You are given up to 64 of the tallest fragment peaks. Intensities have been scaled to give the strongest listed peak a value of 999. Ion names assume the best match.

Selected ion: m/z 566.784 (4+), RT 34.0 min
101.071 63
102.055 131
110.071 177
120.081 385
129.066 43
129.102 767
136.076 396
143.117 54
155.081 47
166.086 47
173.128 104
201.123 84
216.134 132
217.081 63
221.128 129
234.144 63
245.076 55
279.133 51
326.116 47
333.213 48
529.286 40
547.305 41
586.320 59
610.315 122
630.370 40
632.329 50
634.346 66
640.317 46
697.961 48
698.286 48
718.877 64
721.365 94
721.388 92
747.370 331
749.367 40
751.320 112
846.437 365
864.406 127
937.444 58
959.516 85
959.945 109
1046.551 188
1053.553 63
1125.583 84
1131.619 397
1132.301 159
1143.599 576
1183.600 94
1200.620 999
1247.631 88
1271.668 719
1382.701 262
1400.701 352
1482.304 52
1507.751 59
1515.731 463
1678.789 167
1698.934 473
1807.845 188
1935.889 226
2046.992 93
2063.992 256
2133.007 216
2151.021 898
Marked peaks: [(101.071, "imm. Q"), (102.055, "imm. E"), (110.071, "imm. H"), (120.081, "imm. F"), (129.066, "int AG"), (136.076, "imm. Y"), (155.081, "int GP"), (166.086, "y1"), (173.128, "a2"), (201.123, "b2"), (216.134, "int SK"), (217.081, "int DE-28"), (245.076, "int DE"), (326.116, "y2"), (586.320, "b5"), (610.315, "y4"), (747.370, "y5"), (749.367, "y13-18(2+)"), (846.437, "y6"), (864.406, "b7"), (959.516, "y7"), (959.945, "y16-17(2+)"), (1046.551, "y8"), (1125.583, "y9-18"), (1143.599, "y9"), (1183.600, "y10-17"), (1200.620, "y10"), (1271.668, "y11"), (1382.701, "y12-18"), (1400.701, "y12"), (1515.731, "y13"), (1678.789, "y14"), (1807.845, "y15"), (1935.889, "y16"), (2063.992, "y17"), (2133.007, "y18-18"), (2151.021, "y18")]
First choice: ISKQEYDEAGPSIVHRKC[+57.0215]F
How sure: 99%
Modifications: carbamidomethylation on C18; Intensity explained: 73%; Observed mass: 2263.107 Da

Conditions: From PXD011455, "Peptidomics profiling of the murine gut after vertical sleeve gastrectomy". The biological source of the sample is Mus musculus. Sample conditions: extract: 80% acetonitrile supernatant, HLB solid phase extraction, reduced and alkylated peptides. The experiment did not involve protease digestion of the sample. Analysis was carried out on Q Exactive.